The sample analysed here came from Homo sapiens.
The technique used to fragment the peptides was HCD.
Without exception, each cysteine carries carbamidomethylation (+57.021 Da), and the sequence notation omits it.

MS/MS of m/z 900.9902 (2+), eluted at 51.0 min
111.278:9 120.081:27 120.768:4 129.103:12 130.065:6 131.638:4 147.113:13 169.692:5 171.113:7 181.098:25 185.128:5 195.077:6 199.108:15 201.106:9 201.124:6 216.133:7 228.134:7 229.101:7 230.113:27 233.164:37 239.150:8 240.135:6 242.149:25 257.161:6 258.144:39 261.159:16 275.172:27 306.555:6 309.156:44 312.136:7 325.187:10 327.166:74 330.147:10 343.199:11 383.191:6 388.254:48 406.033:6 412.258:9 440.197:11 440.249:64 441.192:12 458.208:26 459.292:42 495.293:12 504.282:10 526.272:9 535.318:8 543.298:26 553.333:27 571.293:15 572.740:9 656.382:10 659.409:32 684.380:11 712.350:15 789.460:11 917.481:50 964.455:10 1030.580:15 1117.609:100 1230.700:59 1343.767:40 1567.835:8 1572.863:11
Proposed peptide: MPTQLLSIEESLALQK
Probability: 99%
Mods: none | Formula: C79H137N19O26S | Monoisotopic mass: 1799.9703 Da | Cleavages seen: 12 of 15 | Species: Homo sapiens | Stretches of unproven order: M1-P2, S11-L12
Peak labels:
- y_1-H2O, 129.103
- y_1, 147.113
- internal PT-CO, 171.113
- internal PT-H2O, 181.098
- internal LA, 185.128
- internal PT, 199.108
- a_2, 201.106
- internal LS, 201.124
- b_2, 229.101
- internal TQ, 230.113
- internal QL, 242.149
- y_2-H2O, 257.161
- y_2-NH3, 258.144
- y_2, 275.172
- internal PTQ-H2O, 309.156
- b_3-H2O, 312.136
- internal TQL-H2O, 325.187
- internal PTQ, 327.166
- b_3, 330.147
- internal TQL, 343.199
- y_3, 388.254
- b_4-H2O, 440.197
- internal PTQL, 440.249
- b_4, 458.208
- y_4, 459.292
- a_5, 543.298
- internal PTQLL, 553.333
- b_5, 571.293
- a_6, 656.382
- y_6, 659.409
- b_6, 684.380
- y_8, 917.481
- y_9, 1030.580
- y_10, 1117.609
- y_11, 1230.700
- y_12, 1343.767
- y_14, 1572.863